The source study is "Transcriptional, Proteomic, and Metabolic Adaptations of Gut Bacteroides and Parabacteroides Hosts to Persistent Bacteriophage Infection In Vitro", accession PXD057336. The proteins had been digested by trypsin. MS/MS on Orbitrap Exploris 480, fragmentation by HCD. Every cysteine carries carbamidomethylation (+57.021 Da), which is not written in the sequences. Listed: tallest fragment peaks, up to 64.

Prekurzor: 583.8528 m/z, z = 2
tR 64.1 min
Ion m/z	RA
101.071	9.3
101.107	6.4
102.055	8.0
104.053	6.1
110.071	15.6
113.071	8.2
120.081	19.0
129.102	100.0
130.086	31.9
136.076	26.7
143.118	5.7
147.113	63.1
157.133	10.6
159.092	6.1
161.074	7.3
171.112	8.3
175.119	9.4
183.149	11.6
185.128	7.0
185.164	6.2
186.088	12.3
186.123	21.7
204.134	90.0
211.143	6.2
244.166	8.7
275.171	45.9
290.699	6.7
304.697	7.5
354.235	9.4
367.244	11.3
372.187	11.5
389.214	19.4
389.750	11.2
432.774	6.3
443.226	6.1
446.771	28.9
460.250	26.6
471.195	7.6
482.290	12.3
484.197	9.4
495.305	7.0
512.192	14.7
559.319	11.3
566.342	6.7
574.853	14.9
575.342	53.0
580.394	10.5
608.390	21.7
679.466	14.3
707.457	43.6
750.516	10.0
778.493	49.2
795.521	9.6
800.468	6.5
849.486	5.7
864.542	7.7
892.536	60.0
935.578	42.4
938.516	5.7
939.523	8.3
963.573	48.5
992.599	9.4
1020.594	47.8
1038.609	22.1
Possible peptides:
#1 PLRQIVANAGK (99%)
Modified residues: none | Calculated mass: 1165.6931 Da | Share of listed intensity explained: 79%
Annotated peaks: 147.11 is y1+ | 204.13 is y2+ | 275.17 is y3+ | 389.21 is y4+ | 460.25 is y5+ | 559.32 is y6+ | 800.47 is y8+ | 211.14 is b2+ | 367.24 is b3+ | 495.31 is b4+ | 608.39 is b5+ | 304.70 is b5++ | 707.46 is b6+ | 354.24 is b6++ | 778.49 is b7+ | 389.75 is b7++ | 892.54 is b8+ | 446.77 is b8++ | 963.57 is b9+ | 482.29 is b9++ | 1020.59 is b10+ | 129.10 is y1-H2O+ | 130.09 is y1-NH3+ | 186.12 is y2-H2O+ | 372.19 is y4-NH3+ | 443.23 is y5-NH3+ | 183.15 is a2+ | 580.39 is a5+ | 864.54 is a8+ | 935.58 is a9+ | 992.60 is a10+ | 574.85 is parent-H2O++ | 575.34 is parent-NH3++ | 143.12 is internal-VA-CO | 171.11 is internal-VA | 186.09 is internal-AN | 101.07 is imm(Q) | 101.11 is imm(K)